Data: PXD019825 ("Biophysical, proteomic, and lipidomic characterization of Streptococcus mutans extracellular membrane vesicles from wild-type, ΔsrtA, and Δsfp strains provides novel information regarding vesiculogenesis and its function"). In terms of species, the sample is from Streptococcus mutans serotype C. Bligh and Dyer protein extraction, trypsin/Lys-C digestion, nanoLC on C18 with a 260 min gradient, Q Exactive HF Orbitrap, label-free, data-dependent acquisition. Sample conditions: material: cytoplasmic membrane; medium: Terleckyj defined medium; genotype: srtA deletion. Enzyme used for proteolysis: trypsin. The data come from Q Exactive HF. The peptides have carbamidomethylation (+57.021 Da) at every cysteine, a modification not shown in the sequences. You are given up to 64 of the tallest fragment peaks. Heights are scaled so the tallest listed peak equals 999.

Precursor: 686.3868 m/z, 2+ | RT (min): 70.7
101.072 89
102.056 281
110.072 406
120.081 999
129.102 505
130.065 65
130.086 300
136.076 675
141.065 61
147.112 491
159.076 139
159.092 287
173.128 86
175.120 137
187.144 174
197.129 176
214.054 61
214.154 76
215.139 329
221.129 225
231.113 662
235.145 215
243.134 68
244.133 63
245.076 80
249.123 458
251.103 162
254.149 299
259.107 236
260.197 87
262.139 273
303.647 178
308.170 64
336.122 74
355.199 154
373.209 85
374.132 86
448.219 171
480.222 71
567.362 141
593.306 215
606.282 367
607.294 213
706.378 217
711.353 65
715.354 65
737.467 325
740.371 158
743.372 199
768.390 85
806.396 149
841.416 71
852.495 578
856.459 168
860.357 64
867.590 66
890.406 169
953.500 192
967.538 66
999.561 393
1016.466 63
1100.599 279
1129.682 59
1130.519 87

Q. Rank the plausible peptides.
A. GTLTFN(deam)GIGHIIK (0.99)

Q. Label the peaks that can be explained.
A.
110.07,Imm-H
120.08,Imm-F
129.10,y1-18
130.09,y1-17
141.07,b2-18
147.11,y1
159.08,b2
254.15,b3-18
260.20,y2
308.17,internal-IGH
355.20,b4-18
373.21,b4
567.36,y5
737.47,y7
852.50,y8
999.56,y9

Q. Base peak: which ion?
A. It is Imm-F at m/z 120.081: the immonium ion of phenylalanine.

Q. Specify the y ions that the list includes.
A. y1, y2, y5, y7, y8 and y9.

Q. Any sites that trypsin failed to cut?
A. Count: 0.

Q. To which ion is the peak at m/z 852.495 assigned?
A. m/z 852.495 is due to y8, that is, the last 8 residues (NGIGHIIK), charge 1+.